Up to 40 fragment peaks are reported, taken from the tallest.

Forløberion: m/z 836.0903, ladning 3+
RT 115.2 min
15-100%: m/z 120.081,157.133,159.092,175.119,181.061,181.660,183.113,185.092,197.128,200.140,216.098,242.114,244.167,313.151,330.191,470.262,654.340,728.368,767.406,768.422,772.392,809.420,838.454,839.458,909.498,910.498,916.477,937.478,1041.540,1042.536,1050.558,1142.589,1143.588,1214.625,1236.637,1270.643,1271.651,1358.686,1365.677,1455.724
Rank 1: SQGNESAAVALLEWLQTTHPEPK [high]
Chemical formula: C110H172N30O37; Mass error: -0.4 ppm; Protein match: ESX-1 secretion system protein EccA1 (eccA1, P9WPH9); Location: 218-240; Protein's organism: Mycobacterium tuberculosis; Order taken from the database: S1-Q2, G3-L12, T17-H19, P20-E21, P22-K23
Fragment annotation: 159.092 imm W, 216.098 b(2), 244.167 y(2), 470.262 y(4), 809.420 y(7), 937.478 y(8), 1050.558 y(9), 1236.637 y(10), 1270.643 b(13), 1271.651 b(13) 13C, 1365.677 y(11)
Probable co-eluting peptide: TNPSGATMAALANFFR [z=2] - 175.119 y(1), 313.151 b(3), 654.340 y(5), 838.454 y(7), 909.498 y(8)

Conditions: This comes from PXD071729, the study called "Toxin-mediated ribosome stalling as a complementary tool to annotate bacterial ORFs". The sample derives from Mycobacterium tuberculosis H37Rv. The proteins had been digested by trypsin. The data come from Orbitrap Eclipse.